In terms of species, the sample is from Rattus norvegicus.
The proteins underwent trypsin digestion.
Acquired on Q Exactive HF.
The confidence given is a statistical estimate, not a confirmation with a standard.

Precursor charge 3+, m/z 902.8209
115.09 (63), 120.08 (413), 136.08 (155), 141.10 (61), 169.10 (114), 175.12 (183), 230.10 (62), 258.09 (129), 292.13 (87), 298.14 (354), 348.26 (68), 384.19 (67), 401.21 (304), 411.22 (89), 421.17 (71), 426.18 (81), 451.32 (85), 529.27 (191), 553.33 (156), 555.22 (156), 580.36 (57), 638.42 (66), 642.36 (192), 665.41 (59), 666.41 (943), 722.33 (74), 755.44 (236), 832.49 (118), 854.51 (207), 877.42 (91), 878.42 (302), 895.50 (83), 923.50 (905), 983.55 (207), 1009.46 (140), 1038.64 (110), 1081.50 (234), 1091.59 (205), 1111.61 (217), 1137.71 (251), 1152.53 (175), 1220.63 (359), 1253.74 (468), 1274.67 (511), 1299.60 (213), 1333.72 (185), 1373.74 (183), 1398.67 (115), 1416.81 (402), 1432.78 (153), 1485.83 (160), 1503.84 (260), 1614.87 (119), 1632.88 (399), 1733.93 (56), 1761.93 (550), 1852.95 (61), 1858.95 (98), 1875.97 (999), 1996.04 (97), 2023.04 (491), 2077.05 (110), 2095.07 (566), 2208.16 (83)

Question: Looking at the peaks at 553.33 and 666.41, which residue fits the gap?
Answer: Spacing 113.08 -> leucine or isoleucine (L/I), residue mass 113.08.

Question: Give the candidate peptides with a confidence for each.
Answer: [+304.2071]-TFLPC[+57.0215]PAELVYQEVILQPER
Match confidence: 99%

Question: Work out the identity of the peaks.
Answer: y_1 at 175.12, y_3 at 401.21, y_4 at 529.27, y_5 at 642.36, y_6 at 755.44, y_7 at 854.51, y_8 at 983.55, y_9 at 1111.61, y_10 at 1274.67, y_11 at 1373.74, b_2 at 553.33, b_3 at 666.41, b_5 at 923.50, b_7 at 1091.59, b_8 at 1220.63, b_9 at 1333.72, b_10 at 1432.78, b_13 at 1852.95, y_3-NH3 at 384.19, y_17-H2O at 2023.04, a_3 at 638.42, a_5 at 895.50, int. PA-CO at 141.10, int. PA at 169.10, int. PC[+57.0215]-CO at 230.10, int. PC[+57.0215] at 258.09, int. YQ at 292.13, int. PAE at 298.14, int. PAEL at 411.22, int. YQE at 421.17, int. PC[+57.0215]PA at 426.18, int. PC[+57.0215]PAE at 555.22, Imm-F at 120.08, Imm-Y at 136.08

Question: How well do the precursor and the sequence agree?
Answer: Since the calculated m/z is 902.8214, the error works out to -0.5 ppm.